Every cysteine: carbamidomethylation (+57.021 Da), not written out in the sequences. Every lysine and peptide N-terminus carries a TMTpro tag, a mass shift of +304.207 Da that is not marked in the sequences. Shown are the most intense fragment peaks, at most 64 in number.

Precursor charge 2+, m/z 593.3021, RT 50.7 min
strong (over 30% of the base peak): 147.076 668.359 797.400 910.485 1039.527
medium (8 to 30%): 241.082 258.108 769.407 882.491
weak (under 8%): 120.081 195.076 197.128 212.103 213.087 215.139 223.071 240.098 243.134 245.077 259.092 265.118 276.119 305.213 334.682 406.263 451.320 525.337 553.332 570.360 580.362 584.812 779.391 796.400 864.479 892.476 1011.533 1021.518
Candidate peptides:
* TFDELEQ 0.99
Modified residues: only the fixed ones
Chemical formula: C46[13C]7H81N9[15N]2O19
Share of listed intensity explained: 88%
Bonds covered: 6 of 6
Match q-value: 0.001
Protein's organism: Mus musculus
Specificity: one end was not made by the enzyme
Stretches of unproven order: none
What each peak is: {"147.076": "y(1)", "276.119": "y(2)", "406.263": "b(1)", "553.332": "b(2)", "668.359": "b(3)", "797.400": "b(4)", "910.485": "b(5)", "1039.527": "b(6)", "258.108": "y(2)-H2O", "259.092": "y(2)-NH3", "779.391": "b(4)-H2O", "892.476": "b(5)-H2O", "1021.518": "b(6)-H2O", "525.337": "a(2)", "769.407": "a(4)", "882.491": "a(5)", "1011.533": "a(6)", "215.139": "internal EL-CO", "243.134": "internal EL", "245.077": "internal DE", "120.081": "immonium F", "305.213": "cleaved tag"}

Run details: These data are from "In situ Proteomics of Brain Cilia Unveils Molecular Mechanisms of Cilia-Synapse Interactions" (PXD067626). The biological source of the sample is Mus musculus. Sample details: extract: streptavidin-enriched biotinylated proteins; fraction: fraction 1. Digestion of the proteins employed trypsin. MS/MS fragmentation: HCD.